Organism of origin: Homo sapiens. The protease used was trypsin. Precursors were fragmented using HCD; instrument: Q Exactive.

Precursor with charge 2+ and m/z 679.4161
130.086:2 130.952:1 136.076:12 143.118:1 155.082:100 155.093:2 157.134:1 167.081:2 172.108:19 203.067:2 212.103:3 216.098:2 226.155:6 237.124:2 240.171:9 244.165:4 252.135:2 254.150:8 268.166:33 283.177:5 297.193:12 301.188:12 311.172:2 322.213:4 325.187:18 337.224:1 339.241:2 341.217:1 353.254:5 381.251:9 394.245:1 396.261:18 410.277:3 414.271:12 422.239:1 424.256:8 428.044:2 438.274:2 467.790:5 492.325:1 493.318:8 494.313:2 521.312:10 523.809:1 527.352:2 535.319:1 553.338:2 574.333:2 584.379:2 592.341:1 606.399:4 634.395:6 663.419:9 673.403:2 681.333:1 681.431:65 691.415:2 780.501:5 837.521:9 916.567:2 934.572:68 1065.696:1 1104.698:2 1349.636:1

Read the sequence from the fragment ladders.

The uncharged mass of the precursor at m/z 679.4161 (2+) is 1356.818 Da.

The y-ion series, read from the C-terminus, with a start of 19.018 (water plus a proton):
y2 244.165: +225.147 = a gap that fits K + P (order open)
y3 301.188: +57.023 = G
y4 414.271: +113.083 = L/I
y5 527.352: +113.081 = L/I
y6 584.379: +57.027 = G
y7 681.431: +97.052 = P
y8 780.501: +99.070 = V
y9 837.521: +57.020 = G
y10 934.572: +97.051 = P
From the last y ion up to MH+: 423.25 = an unassigned stretch

b ions: N-terminus first, starting mass one proton (1.007):
b? 254.150: +253.143 = a gap that fits P + R (order open)
b? 311.172: +57.022 = G
b? 424.256: +113.084 = L/I
b? 521.312: +97.056 = P

What the steps support is [253.143 Da]GLPGVPGLLG[225.147 Da]; they leave the rest open. Each L may be isoleucine.

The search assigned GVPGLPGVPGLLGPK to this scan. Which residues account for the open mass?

253.143 Da is GVP, whose residues add up to 253.143.
225.147 Da is PK, whose residues add up to 225.148.
Whole peptide: calculated 1356.813 Da, measured 1356.818.

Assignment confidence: very likely, 95%
Fragment assignments: y1-NH3 (130.086); int PG (155.082); a3 (226.155); y2 (244.165); b3 (254.150); int PGL (268.166); y3-H2O (283.177); y3 (301.188); b4 (311.172); int GLPG (325.187); y7 2+ (341.217); int PGLL (381.251); y4-H2O (396.261); y4 (414.271); int PGLPG (422.239); b5 (424.256); int PGLLG (438.274); y10 2+ (467.790); b6 (521.312); y5 (527.352); y6 (584.379); y7 (681.431); y8 (780.501); y9 (837.521); y10 (934.572)